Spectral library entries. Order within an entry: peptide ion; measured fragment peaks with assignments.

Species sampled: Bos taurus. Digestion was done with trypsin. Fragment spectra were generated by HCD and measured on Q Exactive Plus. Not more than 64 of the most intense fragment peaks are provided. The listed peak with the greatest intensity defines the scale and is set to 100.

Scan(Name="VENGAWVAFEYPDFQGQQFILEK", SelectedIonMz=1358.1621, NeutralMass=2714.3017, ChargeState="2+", mz=np.array([147.113,159.092,229.118,243.109,276.157,286.155,315.145,327.129,342.177,354.141,355.123,357.192,372.150,389.240,412.159,414.214,426.201,429.187,454.190,471.220,488.214,502.324,511.226,513.210,523.195,525.274,528.258,540.220,541.205,558.231,582.265,610.294,611.295,612.279,629.305,639.289,640.273,649.392,657.299,673.293,711.327,728.347,729.340,738.356,739.342,756.367,777.452,801.350,810.382,827.405,948.419,962.530,974.470,1061.504,1090.588,1103.515,1237.658,1432.723,1449.739,1612.804,1741.846,1888.917,1959.961,2059.029]), ab=np.array([8,17,6,22,10,10,10,7,7,11,13,10,10,31,7,9,9,16,12,17,8,12,16,6,7,7,14,13,22,8,7,6,7,18,13,12,37,14,26,8,16,10,7,7,17,19,13,10,7,14,9,26,7,11,7,8,20,6,100,45,21,24,35,11]), assignment=["y1","immonium W","b2","internal NGA","y2","internal WV","internal GAW","","","","","internal AWV","internal ENGA","y3","","internal GAWV","","internal NGAW","b5-NH3","b5","internal PDFQ","y4","","","","","","","","","","","","","a6","b6-H2O","b6-NH3","y5","b6","internal PDFQGQ","","","","b7-H2O","b7-NH3","b7","y6","","b8-NH3","b8","","y8","b9","","y9","b10","y10","y12-NH3","y12","y13","y14","y15","y16","y17"])
Reliability: 99%

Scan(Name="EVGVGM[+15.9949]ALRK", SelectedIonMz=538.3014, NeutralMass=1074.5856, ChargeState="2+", mz=np.array([129.102,130.087,138.091,147.113,156.102,157.097,175.119,183.113,201.124,204.135,211.108,214.119,229.118,240.135,268.129,286.140,303.214,314.200,319.161,339.203,346.200,357.214,359.241,363.736,367.198,374.729,385.210,392.246,395.734,406.192,406.726,411.241,416.297,424.248,441.781,473.780,484.255,487.336,488.280,497.296,498.307,499.299,506.303,507.242,520.291,520.786,529.296,545.288,563.297,570.372,571.248,610.368,620.326,627.395,634.370,655.390,674.370,691.393,719.388,726.464,783.484,790.461,847.483,1105.523]), ab=np.array([42,5,4,7,6,6,3,36,100,9,30,3,18,12,12,21,12,11,2,33,18,8,3,5,8,3,3,19,9,4,2,5,7,40,3,11,4,19,4,46,3,7,14,9,3,3,37,3,7,8,3,3,7,62,8,5,3,69,5,5,44,6,54,4]), assignment=["y1-H2O","y1-NH3","","y1","","internal VG","","","a2","","b2-H2O","internal GVG","b2","","b3-H2O","b3","y2","y6-CH4SO++","","","y6++","a4","","y7-CH4SO++","b4-H2O","","b4","y8-CH4SO++","y7++","","","","y3","y8++","y9-CH4SO++","y9++","","y4","","","","","precursor-CH4SO++","","","","precursor-H2O++","","","y5-CH4SO","","","","y6-CH4SO","y5","","y6-NH3","y6","","y7-CH4SO","y8-CH4SO","y7","y8",""])
Reliability: 99%